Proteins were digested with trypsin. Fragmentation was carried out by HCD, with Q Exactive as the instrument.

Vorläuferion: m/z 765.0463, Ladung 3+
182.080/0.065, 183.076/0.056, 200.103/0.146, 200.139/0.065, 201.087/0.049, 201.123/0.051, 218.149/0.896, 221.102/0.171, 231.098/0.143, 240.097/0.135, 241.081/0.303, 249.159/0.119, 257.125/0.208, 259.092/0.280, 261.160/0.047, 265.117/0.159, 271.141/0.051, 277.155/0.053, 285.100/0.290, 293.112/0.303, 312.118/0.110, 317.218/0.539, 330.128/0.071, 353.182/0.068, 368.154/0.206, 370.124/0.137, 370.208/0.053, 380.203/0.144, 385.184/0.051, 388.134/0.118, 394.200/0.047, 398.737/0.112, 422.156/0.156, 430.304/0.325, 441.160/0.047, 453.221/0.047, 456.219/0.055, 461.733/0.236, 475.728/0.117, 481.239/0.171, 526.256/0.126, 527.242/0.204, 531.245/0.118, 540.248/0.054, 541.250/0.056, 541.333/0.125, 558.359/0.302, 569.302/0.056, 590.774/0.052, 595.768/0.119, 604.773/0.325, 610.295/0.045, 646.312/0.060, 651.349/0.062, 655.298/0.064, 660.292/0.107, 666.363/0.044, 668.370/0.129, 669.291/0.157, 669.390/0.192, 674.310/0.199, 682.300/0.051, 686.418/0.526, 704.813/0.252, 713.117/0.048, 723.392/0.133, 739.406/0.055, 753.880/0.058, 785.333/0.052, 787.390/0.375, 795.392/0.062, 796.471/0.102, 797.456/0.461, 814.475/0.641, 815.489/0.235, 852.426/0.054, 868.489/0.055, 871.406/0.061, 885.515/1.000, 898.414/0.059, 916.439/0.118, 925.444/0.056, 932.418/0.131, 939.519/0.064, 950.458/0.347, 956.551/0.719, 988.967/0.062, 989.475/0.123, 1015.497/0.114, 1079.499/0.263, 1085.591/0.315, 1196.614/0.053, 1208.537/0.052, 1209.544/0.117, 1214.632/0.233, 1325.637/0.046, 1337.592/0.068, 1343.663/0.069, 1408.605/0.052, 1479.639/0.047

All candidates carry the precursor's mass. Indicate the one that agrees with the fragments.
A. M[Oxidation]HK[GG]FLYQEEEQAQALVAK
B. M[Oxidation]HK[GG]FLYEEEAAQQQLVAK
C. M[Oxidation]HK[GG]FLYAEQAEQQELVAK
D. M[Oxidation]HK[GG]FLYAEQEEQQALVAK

B
The number of matched b and y ions is 14 for A, 30 for B, 14 for C and 14 for D.

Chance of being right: 99%
Peak assignments: 885.515 -> y(8), 218.149 -> y(2), 956.551 -> y(9), 814.475 -> y(7), 317.218 -> y(3), 686.418 -> y(6), 797.456 -> y(7)-NH3, 787.390 -> b(5), 950.458 -> b(6), 604.773 -> b(8)++, 430.304 -> y(4), 1085.591 -> y(10), 241.081 -> internal EE-H2O, 293.112 -> internal YE, 558.359 -> y(5), 285.100 -> b(2), 259.092 -> internal EE, 1079.499 -> b(7), 704.813 -> b(10)++, 1214.632 -> y(11), 257.125 -> internal QQ, 527.242 -> b(3), 674.310 -> b(4), 669.390 -> y(6)-NH3, 221.102 -> b(2)-CH4SO, 265.117 -> internal YE-CO, 669.291 -> b(9)++, 422.156 -> internal YEE, 200.103 -> internal AQ, 380.203 -> internal HK[GG], 231.098 -> internal EE-CO, 370.124 -> internal EEE-H2O, 723.392 -> b(5)-CH4SO, 932.418 -> b(14)++, 541.333 -> y(5)-NH3, 989.475 -> b(15)++ 13C, 249.159 -> internal LY-CO, 595.768 -> b(8)-H2O++, 388.134 -> internal EEE, 531.245 -> b(7)-H2O++, 475.728 -> b(6)++, 1015.497 -> b(7)-CH4SO, 312.118 -> internal EEA-H2O, 660.292 -> b(9)-H2O++, 330.128 -> internal EEA, 1343.663 -> y(12), 1337.592 -> b(9), 200.139 -> y(2)-H2O, 939.519 -> y(9)-NH3, 988.967 -> b(15)++, 646.312 -> a(4), 753.880 -> y(13)++, 183.076 -> internal EA-H2O, 456.219 -> internal AQQQ, 868.489 -> y(8)-NH3, 540.248 -> b(7)++, 277.155 -> internal LY, 370.208 -> internal QQL, 1196.614 -> y(11)-H2O, 1208.537 -> b(8), 1408.605 -> b(10), 385.184 -> internal QQQ, 271.141 -> internal AAQ, 201.123 -> y(2)-NH3, 201.087 -> internal EA, 261.160 -> internal FL, 394.200 -> b(5)++, 1479.639 -> b(11), 666.363 -> internal K[GG]FLY